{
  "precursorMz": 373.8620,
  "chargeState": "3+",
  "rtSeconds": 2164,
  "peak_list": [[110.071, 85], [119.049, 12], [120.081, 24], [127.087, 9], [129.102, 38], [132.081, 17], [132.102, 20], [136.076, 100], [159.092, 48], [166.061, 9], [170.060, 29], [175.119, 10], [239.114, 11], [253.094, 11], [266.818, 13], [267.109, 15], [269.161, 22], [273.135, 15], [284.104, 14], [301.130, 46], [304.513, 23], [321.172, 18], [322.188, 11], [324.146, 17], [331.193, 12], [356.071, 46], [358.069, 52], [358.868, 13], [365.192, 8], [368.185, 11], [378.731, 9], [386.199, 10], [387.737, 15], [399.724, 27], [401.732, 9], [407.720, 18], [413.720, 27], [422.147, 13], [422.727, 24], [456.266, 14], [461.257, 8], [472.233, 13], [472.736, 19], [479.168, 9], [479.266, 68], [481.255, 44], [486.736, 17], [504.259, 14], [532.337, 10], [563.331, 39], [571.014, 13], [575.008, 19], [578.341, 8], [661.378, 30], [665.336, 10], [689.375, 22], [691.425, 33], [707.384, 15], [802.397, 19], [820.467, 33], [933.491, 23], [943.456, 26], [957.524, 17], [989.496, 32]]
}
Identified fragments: 132.10: y_1; 269.16: y_2; 933.49: y_8; 324.15: b_2; 479.27: y_4-NH3; 368.19: p-NH3 3+; 110.07: immonium H; 159.09: immonium W
Candidates, best first: {"WHDGKQVHL": "99%"}
Theoretical neutral mass: 1118.5621 Da
Precursor error: +1.8 ppm
Explained intensity: 20%
Likely interfering peptide: YHEKGRAFL (3+, m/z 374.20): 301.13: b_2; 563.33: y_5; 691.43: y_6; 820.47: y_7; 957.52: y_8; 989.50: b_8

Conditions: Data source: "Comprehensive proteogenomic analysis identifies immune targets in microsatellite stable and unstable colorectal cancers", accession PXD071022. Origin (species): Homo sapiens. Experimental condition: material: primary tumor tissue (colon); clinical group: colorectal adenocarcinoma; extract: HLA class I peptides (W6/32 immunoprecipitation). Protease treatment was omitted before the peptides were measured. Instrument = Orbitrap Ascend.